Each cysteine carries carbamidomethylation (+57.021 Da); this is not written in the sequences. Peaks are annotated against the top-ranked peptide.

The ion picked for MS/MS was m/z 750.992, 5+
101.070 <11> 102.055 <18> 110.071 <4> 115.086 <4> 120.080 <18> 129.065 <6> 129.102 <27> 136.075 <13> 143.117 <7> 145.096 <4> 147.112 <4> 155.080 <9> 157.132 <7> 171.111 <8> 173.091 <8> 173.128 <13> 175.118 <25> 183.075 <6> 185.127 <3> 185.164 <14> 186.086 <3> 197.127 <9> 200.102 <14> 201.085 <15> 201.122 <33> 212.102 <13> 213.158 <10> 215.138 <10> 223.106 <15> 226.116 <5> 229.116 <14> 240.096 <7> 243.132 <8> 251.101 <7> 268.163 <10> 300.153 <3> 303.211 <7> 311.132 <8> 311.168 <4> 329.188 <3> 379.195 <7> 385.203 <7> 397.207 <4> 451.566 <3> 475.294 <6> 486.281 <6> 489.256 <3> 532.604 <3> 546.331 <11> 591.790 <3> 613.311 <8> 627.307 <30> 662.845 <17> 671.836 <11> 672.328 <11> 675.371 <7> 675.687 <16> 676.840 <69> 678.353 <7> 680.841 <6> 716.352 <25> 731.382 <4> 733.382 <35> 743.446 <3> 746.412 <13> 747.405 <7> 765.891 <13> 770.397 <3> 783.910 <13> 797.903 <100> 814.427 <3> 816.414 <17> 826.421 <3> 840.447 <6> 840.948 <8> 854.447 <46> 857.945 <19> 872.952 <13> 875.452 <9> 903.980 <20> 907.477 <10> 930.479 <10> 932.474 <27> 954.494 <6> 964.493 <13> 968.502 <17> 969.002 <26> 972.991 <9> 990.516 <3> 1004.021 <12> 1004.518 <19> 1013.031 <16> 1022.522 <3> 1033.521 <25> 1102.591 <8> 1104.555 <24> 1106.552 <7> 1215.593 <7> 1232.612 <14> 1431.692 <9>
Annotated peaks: [(175.12, "y1"), (303.21, "y2"), (475.29, "y4"), (546.33, "y5"), (675.37, "y6"), (746.41, "y7"), (875.45, "y8"), (932.47, "y9"), (1033.52, "y10"), (1104.56, "y11"), (1232.61, "y12"), (680.84, "y13^2"), (1431.69, "y14"), (716.35, "y14^2"), (765.89, "y15^2"), (816.41, "y16^2"), (872.95, "y17^2"), (972.99, "y19^2"), (1022.52, "y20^2"), (171.11, "b2"), (385.20, "b7^2"), (591.79, "b11^2"), (627.31, "b12^2"), (676.84, "b13^2"), (451.57, "b13^3"), (733.38, "b14^2"), (489.26, "b14^3"), (797.90, "b15^2"), (854.45, "b16^2"), (903.98, "b17^2"), (968.50, "b18^2"), (1004.02, "b19^2"), (840.45, "b24^3"), (329.19, "y6-18^2"), (1215.59, "y12-17"), (671.84, "y13-18^2"), (672.33, "y13-17^2"), (964.49, "y19-17^2"), (143.12, "a2"), (145.10, "internal AT-28"), (155.08, "internal AT-18"), (157.13, "internal AL-28"), (173.09, "internal AT"), (173.13, "internal TV-28"), (183.08, "internal EA-18"), (185.13, "internal AL"), (185.16, "internal VI-28"), (186.09, "internal NA"), (197.13, "internal LT-18"), (200.10, "internal AQ"), (201.09, "internal EA"), (201.12, "internal TV"), (213.16, "internal VI"), (215.14, "internal LT"), (229.12, "internal VE"), (243.13, "internal IE"), (300.15, "internal VEA"), (101.07, "Q immonium"), (102.06, "E immonium"), (969.00, "b18^2+i"), (1004.52, "b19^2+i")]
Rank 1: IGNRRGDNAPMAVIELVEALTVAQQATGEAEAATKR
Assignment confidence: 0.99
Modifications: none; Monoisotopic mass: 3749.9483 Da; Intensity explained: 73%; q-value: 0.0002; Stretches of unproven order: I1-G2, N3-D7, N8-M11, A33-T34

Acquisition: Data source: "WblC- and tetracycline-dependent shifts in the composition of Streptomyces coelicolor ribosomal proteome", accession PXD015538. Sample organism: Streptomyces coelicolor A3(2). Sample conditions: strain: A3(2); material: 70S ribosome fraction; genotype: wild type; treatment: untreated. The proteins underwent trypsin digestion. Tandem mass spectra were obtained on Q Exactive by means of HCD fragmentation.